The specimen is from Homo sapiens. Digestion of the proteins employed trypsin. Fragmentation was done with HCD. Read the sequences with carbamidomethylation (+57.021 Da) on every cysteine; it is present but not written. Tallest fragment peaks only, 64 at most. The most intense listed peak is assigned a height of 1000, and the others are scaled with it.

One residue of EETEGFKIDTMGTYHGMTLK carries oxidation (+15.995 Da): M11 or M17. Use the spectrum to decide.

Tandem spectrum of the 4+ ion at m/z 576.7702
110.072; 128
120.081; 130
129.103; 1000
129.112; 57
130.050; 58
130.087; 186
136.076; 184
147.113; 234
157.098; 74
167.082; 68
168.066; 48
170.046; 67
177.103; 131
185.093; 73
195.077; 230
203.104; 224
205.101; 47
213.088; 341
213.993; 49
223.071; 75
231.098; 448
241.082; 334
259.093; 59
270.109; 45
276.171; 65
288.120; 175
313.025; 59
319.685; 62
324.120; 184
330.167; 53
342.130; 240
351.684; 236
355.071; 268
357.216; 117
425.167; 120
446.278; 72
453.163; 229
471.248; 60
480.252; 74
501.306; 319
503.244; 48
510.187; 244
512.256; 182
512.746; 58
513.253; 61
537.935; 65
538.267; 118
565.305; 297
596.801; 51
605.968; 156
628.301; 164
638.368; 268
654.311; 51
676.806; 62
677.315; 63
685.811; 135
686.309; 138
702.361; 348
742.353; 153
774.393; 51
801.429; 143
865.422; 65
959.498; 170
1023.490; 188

Looking at y6^2 at 351.684, y5 at 565.305 and y6 at 702.361, the match is with M17, not with M11. Result: site M17, EETEGFKIDTMGTYHGM(+15.99)TLK.

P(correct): 0.99
Peak annotations:
129.103 → y1-H2O
231.098 → a2
702.361 → y6
241.082 → b2-H2O
501.306 → y5-CH4SO
565.305 → y5
638.368 → y6-CH4SO
342.130 → b3-H2O
351.684 → y6^2
147.113 → y1
1023.490 → y9
130.087 → y1-NH3
136.076 → immonium Y
512.256 → y9^2
288.120 → internal TEG
959.498 → y9-CH4SO
628.301 → y11^2
605.968 → y16^3
742.353 → y13^2
801.429 → y7-CH4SO
686.309 → y12^2 13C
685.811 → y12^2
120.081 → immonium F
110.072 → immonium H
538.267 → y14^3 13C
357.216 → internal KID
480.252 → y9-CH4SO^2
446.278 → internal GFKI
537.935 → y14^3
276.171 → internal FK
865.422 → y7
319.685 → y6-CH4SO^2
676.806 → y12-H2O^2
259.093 → b2
330.167 → internal IDT
503.244 → y9-H2O^2
270.109 → internal TEG-H2O